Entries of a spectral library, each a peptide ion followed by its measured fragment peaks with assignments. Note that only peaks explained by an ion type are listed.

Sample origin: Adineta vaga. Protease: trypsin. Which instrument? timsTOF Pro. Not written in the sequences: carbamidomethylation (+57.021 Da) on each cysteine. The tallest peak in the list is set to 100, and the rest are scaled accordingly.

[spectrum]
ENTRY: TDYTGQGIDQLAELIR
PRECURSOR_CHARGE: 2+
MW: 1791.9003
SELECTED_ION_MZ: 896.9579
m/z;Abund;label
380.146;46;b3
401.289;23;y3
481.193;64;b4
520.202;17;b5-H2O
530.332;44;y4
538.216;19;b5
601.366;73;y5
648.348;22;y12-NH3++
666.272;49;b6
707.388;34;y13++
714.453;31;y6
723.295;39;b7
788.921;44;y14++
818.364;19;b8-H2O
836.376;24;b8
887.955;39;precursor-H2O++
888.446;73;precursor-NH3++
957.538;100;y8
1127.643;70;y10
1312.721;40;y12
1374.608;17;b13-H2O
Certainty: 99%

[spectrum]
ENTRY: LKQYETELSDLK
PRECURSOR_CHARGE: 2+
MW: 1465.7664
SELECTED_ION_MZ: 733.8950
m/z;Abund;label
260.198;18;y2
352.237;11;b3-H2O
370.246;63;b3
462.258;19;y4
549.271;9;y9++
575.338;33;y5
604.297;24;b10++
604.794;33;y10-NH3++
613.306;15;y10++
634.360;12;a5
662.351;20;b5
677.350;90;y11++
704.385;25;y6
724.888;16;precursor-H2O++
725.379;29;precursor-NH3++
763.399;9;b6
805.432;72;y7
874.428;10;b7-H2O
892.433;28;b7
916.471;11;y8-H2O
934.478;73;y8
1097.535;100;y9
1207.585;51;b10
1225.600;89;y10
Certainty: 99%